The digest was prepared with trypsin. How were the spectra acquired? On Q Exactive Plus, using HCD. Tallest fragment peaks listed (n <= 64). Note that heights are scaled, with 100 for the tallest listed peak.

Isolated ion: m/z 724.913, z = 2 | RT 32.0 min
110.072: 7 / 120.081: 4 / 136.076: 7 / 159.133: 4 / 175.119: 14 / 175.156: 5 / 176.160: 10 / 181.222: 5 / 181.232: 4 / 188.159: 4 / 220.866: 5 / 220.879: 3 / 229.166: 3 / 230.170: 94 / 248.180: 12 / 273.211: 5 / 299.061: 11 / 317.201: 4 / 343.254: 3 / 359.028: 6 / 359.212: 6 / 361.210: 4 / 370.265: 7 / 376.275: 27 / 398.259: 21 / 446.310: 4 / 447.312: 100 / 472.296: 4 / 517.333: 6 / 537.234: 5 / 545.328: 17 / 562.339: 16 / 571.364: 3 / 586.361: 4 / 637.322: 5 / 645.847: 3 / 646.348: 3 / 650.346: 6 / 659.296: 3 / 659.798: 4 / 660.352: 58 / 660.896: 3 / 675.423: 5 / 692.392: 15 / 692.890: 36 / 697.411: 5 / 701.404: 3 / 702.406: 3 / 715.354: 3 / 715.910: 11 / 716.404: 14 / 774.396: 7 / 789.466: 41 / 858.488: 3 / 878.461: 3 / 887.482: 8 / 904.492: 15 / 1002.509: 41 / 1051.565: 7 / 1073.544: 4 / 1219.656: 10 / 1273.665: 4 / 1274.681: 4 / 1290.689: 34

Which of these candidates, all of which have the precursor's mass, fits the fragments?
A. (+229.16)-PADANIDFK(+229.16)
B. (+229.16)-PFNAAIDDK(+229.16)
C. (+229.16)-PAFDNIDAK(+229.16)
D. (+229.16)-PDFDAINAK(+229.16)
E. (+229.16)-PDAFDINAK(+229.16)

Select C ((+229.16)-PAFDNIDAK(+229.16)). Count the b and y ions that match: 4 for A, 2 for B, 14 for C, 4 for D and 6 for E.

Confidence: almost certain, 99%
Ion assignments:
  447.312 y_2
  230.170 cleaved tag
  660.352 b_4
  789.466 y_5
  1002.509 b_7
  376.275 y_1
  398.259 b_2
  545.328 b_3
  562.339 y_3
  904.492 y_6
  716.404 p-NH3²⁺
  715.910 p-H2O²⁺
  887.482 b_6
  774.396 b_5
  1051.565 y_7
  370.265 a_2
  517.333 a_3
  675.423 y_4
  120.081 immonium F
  1073.544 b_8